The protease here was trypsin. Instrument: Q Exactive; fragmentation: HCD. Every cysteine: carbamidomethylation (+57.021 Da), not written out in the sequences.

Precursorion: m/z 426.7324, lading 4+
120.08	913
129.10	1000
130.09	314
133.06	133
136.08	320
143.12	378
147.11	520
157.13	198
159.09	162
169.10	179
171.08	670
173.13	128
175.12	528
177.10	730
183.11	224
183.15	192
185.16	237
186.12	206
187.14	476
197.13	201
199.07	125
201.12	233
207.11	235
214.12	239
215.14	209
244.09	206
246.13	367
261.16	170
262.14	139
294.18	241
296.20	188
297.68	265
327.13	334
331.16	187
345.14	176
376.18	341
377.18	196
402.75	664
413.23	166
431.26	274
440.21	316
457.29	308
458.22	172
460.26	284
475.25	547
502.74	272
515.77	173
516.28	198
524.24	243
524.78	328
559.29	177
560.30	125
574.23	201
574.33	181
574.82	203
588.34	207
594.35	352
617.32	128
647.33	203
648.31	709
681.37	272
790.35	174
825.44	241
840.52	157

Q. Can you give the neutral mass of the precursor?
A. 1702.900 Da. Working: subtract the proton mass 1.00728 from the m/z, then multiply by 4.

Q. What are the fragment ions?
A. 175.12: y(1); 457.29: y(4); 594.35: y(5); 297.68: y(5)^2; 402.75: y(7)^2; 460.26: y(8)^2; 524.78: y(9)^2; 244.09: b(2); 345.14: b(3); 458.22: b(4); 515.77: y(9)-H2O^2; 327.13: b(3)-H2O; 440.21: b(4)-H2O; 516.28: y(9)-H2O^2 iso1

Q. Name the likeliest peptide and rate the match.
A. {"DQTIVVEDPIHGPKR": "near certain, 99%"}

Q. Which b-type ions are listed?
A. b2, b3 and b4.

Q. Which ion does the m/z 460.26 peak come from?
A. At m/z 460.26: y(8)^2, corresponding to the last 8 residues (DPIHGPKR), charge 2+.

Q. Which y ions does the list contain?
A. y1, y4, y5, y7, y8 and y9.

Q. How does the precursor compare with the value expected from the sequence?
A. Calc. m/z 426.7323, error +0.2 ppm.